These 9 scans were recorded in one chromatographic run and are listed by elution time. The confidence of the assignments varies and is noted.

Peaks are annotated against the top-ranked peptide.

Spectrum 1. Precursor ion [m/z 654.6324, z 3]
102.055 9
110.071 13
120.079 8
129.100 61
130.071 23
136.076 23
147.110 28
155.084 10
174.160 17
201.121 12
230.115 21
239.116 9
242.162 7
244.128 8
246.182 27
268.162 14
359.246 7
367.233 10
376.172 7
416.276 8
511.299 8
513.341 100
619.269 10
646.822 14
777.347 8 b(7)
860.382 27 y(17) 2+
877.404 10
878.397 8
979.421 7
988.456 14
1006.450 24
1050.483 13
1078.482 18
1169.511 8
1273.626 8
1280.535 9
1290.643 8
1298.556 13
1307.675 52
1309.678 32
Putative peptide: KNWM[Oxidation]SGGGGGRSPDPDATR
Probability correct: 30%

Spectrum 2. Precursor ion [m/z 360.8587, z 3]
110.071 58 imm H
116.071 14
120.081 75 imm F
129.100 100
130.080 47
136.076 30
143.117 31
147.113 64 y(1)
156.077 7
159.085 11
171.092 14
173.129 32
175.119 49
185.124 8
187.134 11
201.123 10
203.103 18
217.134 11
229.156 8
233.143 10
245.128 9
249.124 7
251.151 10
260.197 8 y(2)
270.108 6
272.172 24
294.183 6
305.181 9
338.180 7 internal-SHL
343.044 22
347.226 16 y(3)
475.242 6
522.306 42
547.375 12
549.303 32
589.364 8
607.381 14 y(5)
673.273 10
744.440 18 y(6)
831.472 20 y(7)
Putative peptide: M[Oxidation]TSHLFSLK selected as M+1
Probability correct: 99%

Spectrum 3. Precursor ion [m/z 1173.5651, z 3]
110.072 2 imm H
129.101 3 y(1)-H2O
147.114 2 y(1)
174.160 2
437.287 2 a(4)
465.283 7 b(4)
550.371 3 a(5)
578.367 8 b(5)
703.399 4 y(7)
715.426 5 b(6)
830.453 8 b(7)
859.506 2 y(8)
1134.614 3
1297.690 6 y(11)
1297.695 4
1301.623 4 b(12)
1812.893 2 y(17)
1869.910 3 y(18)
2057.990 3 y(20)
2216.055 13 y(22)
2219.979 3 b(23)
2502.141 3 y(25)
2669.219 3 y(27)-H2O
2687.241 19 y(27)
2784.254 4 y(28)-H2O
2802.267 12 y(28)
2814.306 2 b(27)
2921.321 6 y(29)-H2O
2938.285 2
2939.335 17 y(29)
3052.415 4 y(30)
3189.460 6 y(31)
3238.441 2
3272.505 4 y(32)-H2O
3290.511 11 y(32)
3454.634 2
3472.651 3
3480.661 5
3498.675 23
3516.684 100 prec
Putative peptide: LITHIHDGQGNDGTSTGGGGTQDYFQRPTSGTLK selected as M+2
Probability correct: 90%

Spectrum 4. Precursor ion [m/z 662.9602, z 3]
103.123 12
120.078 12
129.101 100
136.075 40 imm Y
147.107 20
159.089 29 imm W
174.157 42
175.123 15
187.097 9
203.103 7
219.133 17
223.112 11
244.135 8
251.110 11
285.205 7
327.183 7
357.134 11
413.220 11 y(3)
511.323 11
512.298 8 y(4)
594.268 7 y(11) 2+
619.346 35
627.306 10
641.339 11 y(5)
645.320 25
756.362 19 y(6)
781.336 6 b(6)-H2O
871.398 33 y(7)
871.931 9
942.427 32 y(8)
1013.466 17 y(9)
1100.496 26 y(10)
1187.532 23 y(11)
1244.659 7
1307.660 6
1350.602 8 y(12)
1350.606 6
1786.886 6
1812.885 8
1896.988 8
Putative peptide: QAWSYYSSAADDEVTHR selected as M+1
Probability correct: 99%

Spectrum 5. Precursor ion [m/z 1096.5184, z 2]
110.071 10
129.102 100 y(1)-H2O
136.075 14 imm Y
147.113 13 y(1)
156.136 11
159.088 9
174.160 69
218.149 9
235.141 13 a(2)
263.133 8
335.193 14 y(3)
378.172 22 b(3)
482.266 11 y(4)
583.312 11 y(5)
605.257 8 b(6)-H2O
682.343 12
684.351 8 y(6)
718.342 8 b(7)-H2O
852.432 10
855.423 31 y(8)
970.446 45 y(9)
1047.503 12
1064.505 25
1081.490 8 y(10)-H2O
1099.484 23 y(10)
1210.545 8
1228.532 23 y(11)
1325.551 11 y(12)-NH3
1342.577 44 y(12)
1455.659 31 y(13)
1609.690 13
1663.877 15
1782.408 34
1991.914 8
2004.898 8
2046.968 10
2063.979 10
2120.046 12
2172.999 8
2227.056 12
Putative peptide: VYDASSLLNEEN[Deamidated]GNTTFSTK selected as M+1
Probability correct: 90%

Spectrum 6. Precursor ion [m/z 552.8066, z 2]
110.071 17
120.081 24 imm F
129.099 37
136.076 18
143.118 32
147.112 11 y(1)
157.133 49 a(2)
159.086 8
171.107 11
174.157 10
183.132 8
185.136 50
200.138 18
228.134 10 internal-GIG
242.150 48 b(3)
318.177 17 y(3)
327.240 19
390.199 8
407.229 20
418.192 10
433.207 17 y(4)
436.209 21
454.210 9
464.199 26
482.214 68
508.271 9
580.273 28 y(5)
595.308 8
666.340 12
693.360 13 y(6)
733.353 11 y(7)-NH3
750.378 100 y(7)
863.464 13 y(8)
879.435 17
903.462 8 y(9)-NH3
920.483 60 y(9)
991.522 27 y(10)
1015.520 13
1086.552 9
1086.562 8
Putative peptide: LAGIGLFDNGK
Probability correct: 99%
Error: +1.0 ppm

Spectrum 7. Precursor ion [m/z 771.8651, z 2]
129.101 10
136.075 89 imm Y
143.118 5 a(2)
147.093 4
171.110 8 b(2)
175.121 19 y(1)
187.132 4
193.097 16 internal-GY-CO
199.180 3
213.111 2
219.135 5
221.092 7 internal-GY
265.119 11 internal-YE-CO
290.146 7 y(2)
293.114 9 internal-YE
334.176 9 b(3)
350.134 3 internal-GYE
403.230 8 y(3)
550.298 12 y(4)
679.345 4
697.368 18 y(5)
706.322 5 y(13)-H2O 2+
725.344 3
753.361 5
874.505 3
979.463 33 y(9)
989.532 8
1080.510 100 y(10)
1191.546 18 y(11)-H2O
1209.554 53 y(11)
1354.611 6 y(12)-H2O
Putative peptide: LGYETN[Ammonia-loss]GGAFFLDR
Probability correct: 70%

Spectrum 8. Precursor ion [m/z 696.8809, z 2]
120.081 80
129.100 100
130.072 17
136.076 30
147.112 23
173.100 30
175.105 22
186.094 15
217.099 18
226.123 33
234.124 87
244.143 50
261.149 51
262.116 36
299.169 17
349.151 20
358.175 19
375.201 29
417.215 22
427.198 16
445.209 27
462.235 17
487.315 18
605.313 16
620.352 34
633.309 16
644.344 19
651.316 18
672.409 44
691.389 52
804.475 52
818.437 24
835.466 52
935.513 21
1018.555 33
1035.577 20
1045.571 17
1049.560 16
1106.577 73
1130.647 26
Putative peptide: unidentified

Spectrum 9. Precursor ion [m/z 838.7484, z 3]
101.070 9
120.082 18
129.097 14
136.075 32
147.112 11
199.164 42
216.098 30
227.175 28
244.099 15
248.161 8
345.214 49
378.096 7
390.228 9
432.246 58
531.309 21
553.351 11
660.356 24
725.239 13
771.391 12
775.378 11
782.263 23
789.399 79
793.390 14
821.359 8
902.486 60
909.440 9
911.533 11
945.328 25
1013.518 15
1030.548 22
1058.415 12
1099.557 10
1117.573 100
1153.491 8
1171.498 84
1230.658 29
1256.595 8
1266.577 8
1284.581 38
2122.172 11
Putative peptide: unassigned

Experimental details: Cleaved with trypsin.